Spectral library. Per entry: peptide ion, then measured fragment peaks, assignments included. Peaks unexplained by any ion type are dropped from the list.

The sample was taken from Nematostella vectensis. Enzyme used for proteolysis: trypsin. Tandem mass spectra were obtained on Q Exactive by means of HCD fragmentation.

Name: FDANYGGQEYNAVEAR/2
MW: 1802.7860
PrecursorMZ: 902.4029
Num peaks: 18
136.076 13 imm(Y)
175.119 13 y1
186.088 13 internal AN
235.109 11 a2
246.157 28 y2
263.104 37 b2
334.139 12 b3
448.184 18 b4
474.268 15 y4
545.303 11 y5
611.248 15 b5
659.349 19 y6
822.411 23 y7
951.455 26 y8
1079.511 12 y9
1136.536 31 y10
1193.558 100 y11
1356.625 25 y12
Estimated confidence: almost certain

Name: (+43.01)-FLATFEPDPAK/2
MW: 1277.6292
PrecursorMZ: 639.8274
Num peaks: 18
102.056 13 imm(E)
120.081 82 imm(F)
129.103 15 y1-H2O
147.114 14 y1
163.087 57 a1
191.082 100 b1
201.124 10 y2-NH3
304.167 62 b2
315.204 69 y3
375.204 16 b3
458.240 12 b4-H2O
527.286 51 y5
656.327 5 y6
803.391 19 y7
904.443 39 y8
957.465 4 y9-H2O
975.481 39 y9
1088.558 5 y10
Estimated confidence: highly likely

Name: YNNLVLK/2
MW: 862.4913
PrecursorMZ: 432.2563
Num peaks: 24
72.082 10 imm(V)
84.082 10 imm(K-NH3)
86.097 17 imm(L/I)
87.056 2 imm(N)
129.103 12 y1-H2O
130.087 8 y1-NH3
136.076 100 imm(Y)
147.113 14 y1
213.160 2 internal LV
228.135 4 internal NL
229.095 4 internal NN
260.197 12 y2
261.088 5 b2-NH3
278.114 9 b2
327.203 5 internal NLV
342.178 10 internal NNL
359.267 6 y3
375.132 2 b3-NH3
392.157 3 b3
441.244 4 internal NNLV
472.350 3 y4
586.394 9 y5
683.409 5 y6-NH3
700.437 16 y6
Estimated confidence: almost certain

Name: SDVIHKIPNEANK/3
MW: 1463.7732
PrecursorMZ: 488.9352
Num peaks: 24
110.072 81 imm(H)
129.103 100 y1-H2O
130.087 19 y1-NH3
131.082 8 y2^2
147.113 21 y1
175.072 24 a2
203.067 33 b2
212.103 8 internal PN
251.151 20 internal IH
261.158 10 y2
266.163 24 internal HK
302.135 29 b3
332.195 8 y3
336.670 28 y6^2
379.245 14 internal IHK
492.328 10 internal IHKI
525.790 49 y9^2
552.280 8 b5
575.278 13 y5
582.334 17 y10^2
672.333 65 y6
680.373 15 b6
785.417 20 y7
913.514 16 y8
Estimated confidence: almost certain